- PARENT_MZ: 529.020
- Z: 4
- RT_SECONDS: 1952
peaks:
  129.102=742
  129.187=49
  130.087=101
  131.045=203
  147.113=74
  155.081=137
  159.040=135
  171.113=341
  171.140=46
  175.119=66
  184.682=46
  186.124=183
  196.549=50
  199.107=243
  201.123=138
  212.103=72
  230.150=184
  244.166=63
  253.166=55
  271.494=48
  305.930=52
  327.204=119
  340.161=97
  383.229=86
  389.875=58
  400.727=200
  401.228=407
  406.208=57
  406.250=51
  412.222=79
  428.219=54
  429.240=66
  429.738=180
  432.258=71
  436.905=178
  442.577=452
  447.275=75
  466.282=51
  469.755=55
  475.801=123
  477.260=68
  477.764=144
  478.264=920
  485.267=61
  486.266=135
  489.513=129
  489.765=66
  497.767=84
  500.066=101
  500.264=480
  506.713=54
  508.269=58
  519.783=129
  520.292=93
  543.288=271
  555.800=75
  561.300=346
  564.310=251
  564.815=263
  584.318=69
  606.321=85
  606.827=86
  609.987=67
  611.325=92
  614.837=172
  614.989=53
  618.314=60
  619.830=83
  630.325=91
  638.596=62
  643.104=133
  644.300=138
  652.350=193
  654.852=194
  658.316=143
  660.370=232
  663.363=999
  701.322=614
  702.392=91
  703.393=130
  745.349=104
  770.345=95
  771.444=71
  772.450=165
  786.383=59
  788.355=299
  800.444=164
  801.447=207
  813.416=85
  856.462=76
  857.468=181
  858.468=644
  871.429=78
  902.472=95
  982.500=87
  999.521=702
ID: [+43.0058]-DLRTDGSPTKPNQVEREK
Reliability: 65%
Ion assignments: 129.102 (y1-H2O) | 130.087 (y1-NH3) | 131.045 (a1) | 147.113 (y1) | 159.040 (b1) | 327.204 (internal PTK) | 340.161 (internal PNQ) | 432.258 (y3) | 442.577 (y11(3+)) | 486.266 (internal LRTD) | 489.513 (y17(4+)) | 489.765 (y17(4+) iso1) | 500.264 (y8(2+)) | 543.288 (y4-H2O) | 555.800 (y9-NH3(2+)) | 561.300 (y4) | 564.310 (y9(2+)) | 564.815 (y9(2+) iso1) | 606.321 (y10-NH3(2+)) | 606.827 (y10-NH3(2+) iso1) | 614.837 (y10(2+)) | 644.300 (b5) | 652.350 (y17(3+)) | 654.852 (y11-NH3(2+)) | 660.370 (y5) | 663.363 (y11(2+)) | 701.322 (b6) | 770.345 (b7-H2O) | 788.355 (b7) | 902.472 (y7) | 982.500 (y8-NH3) | 999.521 (y8)

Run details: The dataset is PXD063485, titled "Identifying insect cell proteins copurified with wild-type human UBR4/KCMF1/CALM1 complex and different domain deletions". In terms of species, the sample is from Trichoplusia ni. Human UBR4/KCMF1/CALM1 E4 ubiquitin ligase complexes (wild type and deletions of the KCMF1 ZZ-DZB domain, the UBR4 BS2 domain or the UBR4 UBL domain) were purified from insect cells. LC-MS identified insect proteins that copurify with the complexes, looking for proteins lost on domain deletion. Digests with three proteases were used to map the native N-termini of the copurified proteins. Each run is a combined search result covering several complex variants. Sample details: strain: High Five cells; material: purified recombinant human UBR4/KCMF1/CALM1 complex with copurified insect proteins; extract: HisTrap affinity and size-exclusion purification. For digestion, trypsin was used. Which instrument and fragmentation? Orbitrap Exploris 480 and HCD.